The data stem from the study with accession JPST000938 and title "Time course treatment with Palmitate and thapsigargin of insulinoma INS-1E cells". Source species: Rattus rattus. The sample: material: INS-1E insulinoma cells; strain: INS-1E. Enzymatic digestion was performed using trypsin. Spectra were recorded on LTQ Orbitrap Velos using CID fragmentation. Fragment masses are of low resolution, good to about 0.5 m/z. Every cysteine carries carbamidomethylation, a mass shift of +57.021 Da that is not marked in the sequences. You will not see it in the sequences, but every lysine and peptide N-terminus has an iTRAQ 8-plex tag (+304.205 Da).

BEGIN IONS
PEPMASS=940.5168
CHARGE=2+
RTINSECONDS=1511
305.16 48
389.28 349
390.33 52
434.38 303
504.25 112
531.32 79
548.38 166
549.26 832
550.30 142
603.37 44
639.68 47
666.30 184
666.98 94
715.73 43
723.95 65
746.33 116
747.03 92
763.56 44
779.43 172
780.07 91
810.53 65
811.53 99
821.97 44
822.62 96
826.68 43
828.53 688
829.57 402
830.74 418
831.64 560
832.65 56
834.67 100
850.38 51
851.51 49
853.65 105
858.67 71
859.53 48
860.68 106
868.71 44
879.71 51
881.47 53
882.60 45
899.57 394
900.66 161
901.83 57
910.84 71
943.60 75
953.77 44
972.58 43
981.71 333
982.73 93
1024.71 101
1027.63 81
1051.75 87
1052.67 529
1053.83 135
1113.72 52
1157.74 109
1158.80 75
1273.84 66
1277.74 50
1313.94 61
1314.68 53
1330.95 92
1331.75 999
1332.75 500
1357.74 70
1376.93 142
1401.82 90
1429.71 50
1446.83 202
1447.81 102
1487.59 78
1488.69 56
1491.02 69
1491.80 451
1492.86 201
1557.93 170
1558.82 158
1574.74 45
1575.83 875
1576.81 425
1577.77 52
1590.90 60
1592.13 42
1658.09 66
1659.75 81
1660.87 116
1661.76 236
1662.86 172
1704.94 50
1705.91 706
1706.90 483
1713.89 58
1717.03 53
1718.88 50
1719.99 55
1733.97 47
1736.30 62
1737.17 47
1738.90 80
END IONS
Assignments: y3+ +VDR (389.28); y4+ +D (504.25); y5+ +V (603.37); y7+ +PQ (828.53); y8+ +A (899.57); y9+ +K (1331.75); y9++ (666.30); y10+ +D (1446.83); y10++ (723.95); b1+ +E (434.38); b2+ +D (549.26); b3+ +K (981.71); b4+ +A (1052.67); b6+ +PQ (1277.74); b7+ +V (1376.93); b8+ +D (1491.80); b9+ +V (1590.90); b10+ +D (1705.91); b10++ (853.65); y7-H2O+ (810.53); y7-NH3+ (811.53); y8-H2O+ (881.47); y9-H2O+ (1313.94); y10-NH3+ (1429.71); b2-H2O+ (531.32); a3+ (953.77); a4+ (1024.71); y3+ M+1 (390.33); b2+ M+1 (550.30); y7+ M+1 (829.57); y8+ M+1 (900.66); b3+ M+1 (982.73); b4+ M+1 (1053.83); y9+ M+1 (1332.75); y10+ M+1 (1447.81); b8+ M+1 (1492.86); b10+ M+1 (1706.90)
Plausible peptides:
#1 EDKAPQVDVDR (99%)
Modified residues: only the fixed ones | Molecular formula: C66[13C]14H134N22[15N]2O27 | Monoisotopic mass: 1879.0261 Da | Intensity explained: 58% | Backbone bonds with an ion: 9 of 10 | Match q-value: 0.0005 | Order not shown by the fragments: P5-Q6